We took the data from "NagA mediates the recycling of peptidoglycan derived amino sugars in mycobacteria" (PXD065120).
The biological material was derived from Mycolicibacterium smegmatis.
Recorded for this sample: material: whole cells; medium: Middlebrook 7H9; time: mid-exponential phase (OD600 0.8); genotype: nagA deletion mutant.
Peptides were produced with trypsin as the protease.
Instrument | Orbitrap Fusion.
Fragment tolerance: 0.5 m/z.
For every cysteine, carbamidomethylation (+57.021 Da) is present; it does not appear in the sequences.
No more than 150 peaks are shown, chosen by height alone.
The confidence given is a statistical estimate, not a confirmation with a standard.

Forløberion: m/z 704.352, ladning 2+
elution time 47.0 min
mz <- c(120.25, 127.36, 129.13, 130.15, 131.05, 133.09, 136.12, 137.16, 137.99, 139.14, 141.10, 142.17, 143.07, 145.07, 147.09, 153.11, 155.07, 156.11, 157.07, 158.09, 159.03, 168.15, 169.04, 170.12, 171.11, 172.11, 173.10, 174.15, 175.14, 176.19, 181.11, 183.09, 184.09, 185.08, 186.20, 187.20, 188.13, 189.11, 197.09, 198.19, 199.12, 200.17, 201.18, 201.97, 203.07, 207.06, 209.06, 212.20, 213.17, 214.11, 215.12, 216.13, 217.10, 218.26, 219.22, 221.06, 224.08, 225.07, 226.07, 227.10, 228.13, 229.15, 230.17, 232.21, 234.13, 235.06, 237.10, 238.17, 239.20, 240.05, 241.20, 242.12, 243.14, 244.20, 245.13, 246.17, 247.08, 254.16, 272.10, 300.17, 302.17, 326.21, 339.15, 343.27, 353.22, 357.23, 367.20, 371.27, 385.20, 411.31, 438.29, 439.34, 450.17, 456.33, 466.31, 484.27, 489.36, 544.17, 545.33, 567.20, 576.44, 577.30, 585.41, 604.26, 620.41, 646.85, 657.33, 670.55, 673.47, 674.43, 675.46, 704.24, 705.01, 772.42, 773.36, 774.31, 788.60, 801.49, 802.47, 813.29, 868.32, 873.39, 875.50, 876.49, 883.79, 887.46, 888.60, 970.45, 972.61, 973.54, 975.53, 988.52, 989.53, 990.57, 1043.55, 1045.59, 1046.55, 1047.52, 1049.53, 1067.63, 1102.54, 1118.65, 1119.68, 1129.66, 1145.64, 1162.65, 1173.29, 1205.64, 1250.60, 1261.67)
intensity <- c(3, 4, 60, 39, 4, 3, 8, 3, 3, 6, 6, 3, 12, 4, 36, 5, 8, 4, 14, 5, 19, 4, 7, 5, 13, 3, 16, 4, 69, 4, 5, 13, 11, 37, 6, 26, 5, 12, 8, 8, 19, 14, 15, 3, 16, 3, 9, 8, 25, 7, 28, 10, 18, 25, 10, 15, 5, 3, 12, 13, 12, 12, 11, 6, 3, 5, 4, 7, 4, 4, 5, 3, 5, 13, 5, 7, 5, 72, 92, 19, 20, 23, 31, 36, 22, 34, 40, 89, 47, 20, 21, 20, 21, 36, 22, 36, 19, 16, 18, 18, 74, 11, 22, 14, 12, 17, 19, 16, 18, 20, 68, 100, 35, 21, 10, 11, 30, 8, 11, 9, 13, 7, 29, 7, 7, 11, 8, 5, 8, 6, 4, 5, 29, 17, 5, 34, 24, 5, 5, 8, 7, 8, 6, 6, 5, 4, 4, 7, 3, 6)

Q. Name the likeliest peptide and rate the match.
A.
#1 DSSENSLVSTGLAK, high

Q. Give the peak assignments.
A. 129.13 = y1-H2O, 147.09 = y1, 175.14 = a2, 185.08 = b2-H2O, 201.18 = y2-NH3, 203.07 = b2, 218.26 = y2, 272.10 = b3-H2O, 371.27 = y4-NH3, 438.29 = y9++, 489.36 = y5, 576.44 = y6, 577.30 = y6 13C, 646.85 = y13++, 675.46 = y7, 788.60 = y8, 875.50 = y9, 876.49 = y9 13C, 989.53 = y10, 990.57 = y10 13C, 1049.53 = a11, 1118.65 = y11, 1119.68 = y11 13C, 1205.64 = y12, 1261.67 = b13

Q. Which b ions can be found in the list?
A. b2 and b13.

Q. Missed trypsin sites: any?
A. It has none.

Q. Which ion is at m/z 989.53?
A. Ion: y10. m/z: 989.53. Corresponds to the last 10 residues (NSLVSTGLAK), charge 1+.

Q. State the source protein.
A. Acyl-ACP thioesterase superfamily protein (MSMEG_0909, A0QQX4), residues 10 to 23.